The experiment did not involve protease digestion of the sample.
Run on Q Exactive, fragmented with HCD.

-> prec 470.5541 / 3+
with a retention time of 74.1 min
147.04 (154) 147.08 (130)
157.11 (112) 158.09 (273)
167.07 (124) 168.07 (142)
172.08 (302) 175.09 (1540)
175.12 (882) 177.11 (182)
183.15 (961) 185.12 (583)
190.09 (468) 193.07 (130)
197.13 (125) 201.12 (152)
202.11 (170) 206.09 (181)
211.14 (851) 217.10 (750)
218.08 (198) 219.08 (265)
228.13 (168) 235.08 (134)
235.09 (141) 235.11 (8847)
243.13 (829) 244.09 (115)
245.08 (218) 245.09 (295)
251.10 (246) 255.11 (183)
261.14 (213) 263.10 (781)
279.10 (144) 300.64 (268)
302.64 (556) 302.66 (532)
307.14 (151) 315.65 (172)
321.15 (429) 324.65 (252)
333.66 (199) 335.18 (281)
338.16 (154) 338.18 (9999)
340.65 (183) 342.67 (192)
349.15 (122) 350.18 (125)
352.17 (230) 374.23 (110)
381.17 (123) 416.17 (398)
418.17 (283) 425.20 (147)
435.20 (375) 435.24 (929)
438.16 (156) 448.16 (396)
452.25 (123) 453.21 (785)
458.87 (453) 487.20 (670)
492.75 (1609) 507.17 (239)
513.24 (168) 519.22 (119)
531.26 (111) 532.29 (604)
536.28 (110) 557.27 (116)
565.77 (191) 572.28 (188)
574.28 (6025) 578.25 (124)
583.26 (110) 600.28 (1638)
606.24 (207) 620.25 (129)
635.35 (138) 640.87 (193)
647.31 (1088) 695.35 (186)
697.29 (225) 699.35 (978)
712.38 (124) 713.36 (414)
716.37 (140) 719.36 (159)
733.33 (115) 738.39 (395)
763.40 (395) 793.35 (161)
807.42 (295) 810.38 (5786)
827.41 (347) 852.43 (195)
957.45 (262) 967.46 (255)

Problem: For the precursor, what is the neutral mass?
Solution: (m/z − 1.00728) × 3 = 1408.640 Da.

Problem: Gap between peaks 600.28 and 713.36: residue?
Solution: The gap amounts to 113.08; the matching residue is leucine or isoleucine (L/I) at residue mass 113.08.

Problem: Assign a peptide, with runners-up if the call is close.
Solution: DFYDRLFDYR [99%]

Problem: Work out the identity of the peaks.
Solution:
175.12,y1
338.18,y2
453.21,y3
600.28,y4
300.64,y4++
713.36,y5
435.24,y6++
492.75,y7++
574.28,y8++
263.10,b2
697.29,b5
349.15,b5++
810.38,b6
957.45,b7
157.11,y1-H2O
158.09,y1-NH3
321.15,y2-NH3
435.20,y3-H2O
583.26,y4-NH3
695.35,y5-H2O
852.43,y6-NH3
967.46,y7-NH3
565.77,y8-NH3++
245.09,b2-H2O
793.35,b6-NH3
235.11,a2
251.10,int(YD-CO)
279.10,int(YD)
532.29,int(DRLF)

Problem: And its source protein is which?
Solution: RNA-binding protein Raly (RALY, Q9UKM9), residues 122 to 131.

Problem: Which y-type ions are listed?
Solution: y1, y2, y3, y4, y5, y6, y7 and y8.

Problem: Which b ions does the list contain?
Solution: b2, b5, b6 and b7.

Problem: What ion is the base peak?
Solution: The signal at m/z 338.18 is annotated y2: the last 2 residues (YR), charge 1+.